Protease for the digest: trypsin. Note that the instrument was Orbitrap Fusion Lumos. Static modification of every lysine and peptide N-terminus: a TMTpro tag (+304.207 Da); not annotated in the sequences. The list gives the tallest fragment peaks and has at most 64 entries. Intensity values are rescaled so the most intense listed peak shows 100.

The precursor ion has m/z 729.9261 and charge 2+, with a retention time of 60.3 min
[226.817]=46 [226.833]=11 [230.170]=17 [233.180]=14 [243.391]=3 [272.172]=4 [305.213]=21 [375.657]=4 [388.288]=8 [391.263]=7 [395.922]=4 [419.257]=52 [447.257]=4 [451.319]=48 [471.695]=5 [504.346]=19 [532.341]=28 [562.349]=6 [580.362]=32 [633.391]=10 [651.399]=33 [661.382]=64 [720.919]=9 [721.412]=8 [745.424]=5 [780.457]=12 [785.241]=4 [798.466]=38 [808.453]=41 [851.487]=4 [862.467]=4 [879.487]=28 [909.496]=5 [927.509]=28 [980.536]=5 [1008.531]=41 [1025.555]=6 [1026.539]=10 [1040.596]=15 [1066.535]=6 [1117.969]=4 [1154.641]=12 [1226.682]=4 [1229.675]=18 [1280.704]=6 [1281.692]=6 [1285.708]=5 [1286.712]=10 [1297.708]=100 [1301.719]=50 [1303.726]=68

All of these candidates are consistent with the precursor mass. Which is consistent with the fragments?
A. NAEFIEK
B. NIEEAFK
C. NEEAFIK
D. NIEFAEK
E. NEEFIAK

Candidate D. Counting the matched b and y ions gives 6 for A, 8 for B, 4 for C, 12 for D and 4 for E.

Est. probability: 99%
Explained peaks: 305.213 -> tag ion, 391.263 -> a1, 419.257 -> b1, 451.319 -> y1, 504.346 -> a2, 532.341 -> b2, 562.349 -> y2-H2O, 580.362 -> y2, 633.391 -> a3, 651.399 -> y3, 661.382 -> b3, 720.919 -> parent-H2O²⁺, 721.412 -> parent-NH3²⁺, 780.457 -> y4-H2O, 798.466 -> y4, 808.453 -> b4, 862.467 -> b5-NH3, 879.487 -> b5, 909.496 -> y5-H2O, 927.509 -> y5, 980.536 -> a6, 1008.531 -> b6, 1040.596 -> y6